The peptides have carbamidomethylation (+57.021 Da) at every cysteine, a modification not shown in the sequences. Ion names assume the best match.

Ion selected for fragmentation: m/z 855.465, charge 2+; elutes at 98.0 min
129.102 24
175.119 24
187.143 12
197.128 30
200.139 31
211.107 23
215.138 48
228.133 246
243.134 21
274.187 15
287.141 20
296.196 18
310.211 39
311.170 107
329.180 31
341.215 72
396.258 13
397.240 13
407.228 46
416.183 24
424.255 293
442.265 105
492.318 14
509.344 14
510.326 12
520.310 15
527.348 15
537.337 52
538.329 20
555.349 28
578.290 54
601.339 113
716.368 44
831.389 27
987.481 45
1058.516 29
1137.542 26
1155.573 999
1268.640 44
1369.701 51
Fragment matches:
175.119,y1
601.339,y5
716.368,y6
831.389,y7
987.481,y9
1058.516,y10
1155.573,y11
578.290,y11++
1268.640,y12
1369.701,y13
228.133,b2
341.215,b3
442.265,b4
555.349,b5
211.107,b2-NH3
424.255,b4-H2O
537.337,b5-H2O
200.139,a2
187.143,IT-CO internal
197.128,IT-H2O internal
215.138,IT internal
311.170,NIT-H2O internal
329.180,NIT internal
Candidate: INITIPAGVDDGQQLR (almost certain, 99%)
Modifications: none
Formula: C73H124N22O25
Calculated mass: 1708.9108 Da
Matched intensity: 88%
Backbone bonds with an ion: 10 of 15
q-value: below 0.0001
From protein: Chaperone protein DnaJ (dnaJ, A0ABM5LZD0)
Observed mass: 1708.915 Da

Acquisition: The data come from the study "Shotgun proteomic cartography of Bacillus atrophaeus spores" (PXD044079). In terms of species, the sample is from Bacillus atrophaeus ATCC 9372. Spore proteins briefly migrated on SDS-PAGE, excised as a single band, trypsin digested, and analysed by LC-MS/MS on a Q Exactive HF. Sample details: strain: ATCC 9372; material: spores; extract: SDS-PAGE single band, trypsin digest. Digest: trypsin. Spectra from Q Exactive HF.